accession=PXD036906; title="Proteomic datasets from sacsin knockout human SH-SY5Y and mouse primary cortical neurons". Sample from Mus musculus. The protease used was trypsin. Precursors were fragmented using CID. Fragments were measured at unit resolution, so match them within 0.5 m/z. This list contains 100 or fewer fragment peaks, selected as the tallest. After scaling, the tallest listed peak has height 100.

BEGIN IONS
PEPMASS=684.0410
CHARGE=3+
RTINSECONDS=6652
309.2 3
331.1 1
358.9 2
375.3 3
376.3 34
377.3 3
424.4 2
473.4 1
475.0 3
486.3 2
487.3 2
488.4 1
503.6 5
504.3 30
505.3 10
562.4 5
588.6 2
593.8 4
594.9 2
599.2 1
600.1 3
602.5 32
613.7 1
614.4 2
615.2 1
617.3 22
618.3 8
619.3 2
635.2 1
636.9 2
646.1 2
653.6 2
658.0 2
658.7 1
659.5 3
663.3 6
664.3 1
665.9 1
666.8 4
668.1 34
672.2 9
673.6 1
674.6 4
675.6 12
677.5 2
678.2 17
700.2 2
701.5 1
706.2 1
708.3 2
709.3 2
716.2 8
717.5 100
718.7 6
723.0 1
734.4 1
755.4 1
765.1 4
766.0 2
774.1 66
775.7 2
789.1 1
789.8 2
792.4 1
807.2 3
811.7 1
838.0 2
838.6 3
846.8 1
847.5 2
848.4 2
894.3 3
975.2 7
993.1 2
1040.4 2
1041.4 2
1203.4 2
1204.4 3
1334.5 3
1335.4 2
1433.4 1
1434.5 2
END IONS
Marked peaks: 309.2 is y3++; 376.3 is y1; 377.3 is b1; 504.3 is y2; 505.3 is y2 isotope; 602.5 is b8++; 617.3 is y3; 618.3 is y3 isotope; 668.1 is b9++; 678.2 is prec-H2O+++; 717.5 is b10++; 774.1 is b11++; 847.5 is y5; 1040.4 is b7; 1041.4 is b7 isotope; 1334.5 is b9; 1335.4 is b9 isotope
Matches:
1. (tmt)-FASYIDNYMVLQK(tmt) (99%)
Modified residues: a TMT 6/10/11-plex tag on the N-terminus and a TMT 6/10/11-plex tag on K13
Formula: C90[13C]8H150N18[15N]2O25S
Calculated monoisotopic mass: 2049.1011 Da
Precursor error: +0.0 ppm
Intensity explained: 69%
Cleavages seen: 7 of 12
Taxon: Mus musculus
Measured neutral mass: 2049.101 Da